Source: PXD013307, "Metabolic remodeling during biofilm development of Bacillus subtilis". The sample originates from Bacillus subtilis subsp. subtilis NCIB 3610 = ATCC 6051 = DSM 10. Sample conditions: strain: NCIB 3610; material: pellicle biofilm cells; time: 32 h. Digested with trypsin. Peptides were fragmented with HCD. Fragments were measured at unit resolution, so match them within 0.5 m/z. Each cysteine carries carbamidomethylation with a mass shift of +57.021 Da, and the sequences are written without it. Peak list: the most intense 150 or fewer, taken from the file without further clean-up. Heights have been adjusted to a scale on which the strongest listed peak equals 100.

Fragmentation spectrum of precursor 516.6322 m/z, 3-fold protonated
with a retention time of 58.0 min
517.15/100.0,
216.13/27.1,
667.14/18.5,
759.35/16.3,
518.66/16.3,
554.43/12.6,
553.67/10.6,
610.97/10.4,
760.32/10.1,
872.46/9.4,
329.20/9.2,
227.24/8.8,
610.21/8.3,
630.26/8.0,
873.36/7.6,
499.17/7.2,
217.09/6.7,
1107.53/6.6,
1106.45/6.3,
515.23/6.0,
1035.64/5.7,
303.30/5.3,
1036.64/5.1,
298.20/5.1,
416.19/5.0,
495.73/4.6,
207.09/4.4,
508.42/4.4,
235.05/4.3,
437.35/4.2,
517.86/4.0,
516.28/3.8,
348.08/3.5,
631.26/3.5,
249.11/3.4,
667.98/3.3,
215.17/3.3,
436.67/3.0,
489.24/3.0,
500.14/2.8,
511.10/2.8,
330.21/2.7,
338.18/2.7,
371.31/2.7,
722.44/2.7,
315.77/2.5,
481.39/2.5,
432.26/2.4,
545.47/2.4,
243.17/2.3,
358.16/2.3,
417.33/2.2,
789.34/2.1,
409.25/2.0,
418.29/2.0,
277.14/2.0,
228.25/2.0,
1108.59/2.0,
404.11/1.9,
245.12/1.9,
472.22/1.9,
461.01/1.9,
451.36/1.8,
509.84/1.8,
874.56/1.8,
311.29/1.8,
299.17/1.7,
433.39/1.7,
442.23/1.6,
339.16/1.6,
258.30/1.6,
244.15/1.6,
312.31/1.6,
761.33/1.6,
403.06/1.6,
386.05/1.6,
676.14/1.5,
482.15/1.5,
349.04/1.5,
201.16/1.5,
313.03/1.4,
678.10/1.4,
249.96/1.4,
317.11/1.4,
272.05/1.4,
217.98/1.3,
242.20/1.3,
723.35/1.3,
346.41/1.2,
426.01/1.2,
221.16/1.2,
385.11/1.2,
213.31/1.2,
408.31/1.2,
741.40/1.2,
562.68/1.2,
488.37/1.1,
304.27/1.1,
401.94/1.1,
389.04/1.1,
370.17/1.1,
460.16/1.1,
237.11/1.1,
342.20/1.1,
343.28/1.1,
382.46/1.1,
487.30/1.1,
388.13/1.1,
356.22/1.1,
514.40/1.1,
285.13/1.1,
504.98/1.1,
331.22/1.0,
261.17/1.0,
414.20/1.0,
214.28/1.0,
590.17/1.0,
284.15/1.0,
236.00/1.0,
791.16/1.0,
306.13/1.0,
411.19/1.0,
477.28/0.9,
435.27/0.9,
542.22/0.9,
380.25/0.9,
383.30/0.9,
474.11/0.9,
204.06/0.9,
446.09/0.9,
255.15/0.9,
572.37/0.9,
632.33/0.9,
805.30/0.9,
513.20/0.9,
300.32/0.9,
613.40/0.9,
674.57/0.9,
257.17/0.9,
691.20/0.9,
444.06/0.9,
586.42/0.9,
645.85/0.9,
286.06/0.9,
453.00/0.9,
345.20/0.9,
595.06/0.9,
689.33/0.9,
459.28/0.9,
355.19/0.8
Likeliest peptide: SQLLAYLEDVIKR
Chance of being right: 99%
Modified residues: none
Precursor mass error: +1.9 ppm
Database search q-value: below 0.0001
Protein: UTP--glucose-1-phosphate uridylyltransferase YngB (yngB, O31822)
Location: 278-290
Protein's organism: Bacillus subtilis
Measured neutral mass: 1546.875 Da
Assignments: b2 = 216.13, y2 = 303.30, y5²⁺ = 315.77, b3 = 329.20, y6-H2O²⁺ = 371.31, y3 = 416.19, y7²⁺ = 436.67, b4 = 442.23, b9-H2O²⁺ = 508.42, b5 = 513.20, y8²⁺ = 518.66, y9²⁺ = 553.67, y10²⁺ = 610.21, y5 = 630.26, y5 13C = 631.26, y11²⁺ = 667.14, y6 = 759.35, y6 13C = 760.32, b7 = 789.34, y7 = 872.46, y8 = 1035.64, y9 = 1106.45